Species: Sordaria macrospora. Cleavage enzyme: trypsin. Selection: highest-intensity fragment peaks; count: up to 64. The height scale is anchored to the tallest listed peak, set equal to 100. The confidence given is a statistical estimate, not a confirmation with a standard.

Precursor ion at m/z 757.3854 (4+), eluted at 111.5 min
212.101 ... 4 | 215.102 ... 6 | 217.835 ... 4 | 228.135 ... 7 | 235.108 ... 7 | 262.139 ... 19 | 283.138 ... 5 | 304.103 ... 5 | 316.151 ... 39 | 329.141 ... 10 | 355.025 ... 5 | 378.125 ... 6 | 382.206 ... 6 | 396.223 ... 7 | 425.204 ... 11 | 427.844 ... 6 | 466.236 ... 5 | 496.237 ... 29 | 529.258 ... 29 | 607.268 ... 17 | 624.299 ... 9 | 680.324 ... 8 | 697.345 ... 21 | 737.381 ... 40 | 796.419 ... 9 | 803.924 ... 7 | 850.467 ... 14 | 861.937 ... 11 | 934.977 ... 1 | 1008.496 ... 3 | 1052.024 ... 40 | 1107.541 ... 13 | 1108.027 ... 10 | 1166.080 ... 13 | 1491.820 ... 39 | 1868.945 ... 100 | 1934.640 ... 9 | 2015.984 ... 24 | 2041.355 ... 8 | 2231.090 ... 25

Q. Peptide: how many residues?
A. The peptide is 27 residues long.

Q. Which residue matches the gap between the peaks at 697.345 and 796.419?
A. The gap comes to 99.074. The residue that fits is valine (V), residue mass 99.068.

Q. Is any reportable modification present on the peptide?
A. Negative.

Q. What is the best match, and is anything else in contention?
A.
1) SLDVNPAVQSFFDDLRDGTVLLQAYDK [99%]

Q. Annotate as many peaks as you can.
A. 1868.945 is y16, 1052.024 is y18(2+), 737.381 is y6, 1491.820 is y13, 316.151 is b3, 529.258 is b5, 496.237 is y4, 2231.090 is y19, 2015.984 is y17, 697.345 is b7, 262.139 is y2, 607.268 is y5-NH3, 850.467 is y7, 1107.541 is y19-NH3(2+), 425.204 is y3, 796.419 is b8, 624.299 is y5, 680.324 is b7-NH3, 235.108 is int SF, 396.223 is int PAVQ, 803.924 is y14(2+), 228.135 is int VQ, 382.206 is int VNPA, 215.102 is int DV, 283.138 is int NPA, 212.101 is int NP, 1008.496 is y17(2+), 934.977 is y16(2+)

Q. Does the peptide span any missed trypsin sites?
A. 1, after R16.

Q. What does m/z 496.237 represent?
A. That peak, m/z 496.237, is y4: the last 4 residues (AYDK), charge 1+.

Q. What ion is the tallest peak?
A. It is y16 at m/z 1868.945: the last 16 residues (FDDLRDGTVLLQAYDK), charge 1+.